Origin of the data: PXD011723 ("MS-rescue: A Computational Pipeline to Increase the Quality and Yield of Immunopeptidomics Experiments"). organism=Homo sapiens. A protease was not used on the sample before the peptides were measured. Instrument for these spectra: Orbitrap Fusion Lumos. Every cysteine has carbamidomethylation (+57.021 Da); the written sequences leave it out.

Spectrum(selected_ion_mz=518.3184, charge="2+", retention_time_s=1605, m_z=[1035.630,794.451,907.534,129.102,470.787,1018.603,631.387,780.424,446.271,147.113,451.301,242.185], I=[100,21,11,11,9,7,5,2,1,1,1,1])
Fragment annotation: y4+ = 446.271, y6+ +GK = 631.387, y7+ +Y = 794.451, y8+ +L = 907.534, b2+ +KL = 242.185, prec+ = 1035.630
Leading candidate: KLYGKALSR (prob. 0.99)
Elemental formula: C47H82N14O12; Intensity explained: 81%; Source protein: Zinc finger protein 491 (ZNF491, Q8N8L2); Position in protein: 246-254; Protein's organism: Homo sapiens; Observed mass: 1034.622 Da; Order taken from the database: G4-K5, A6-R9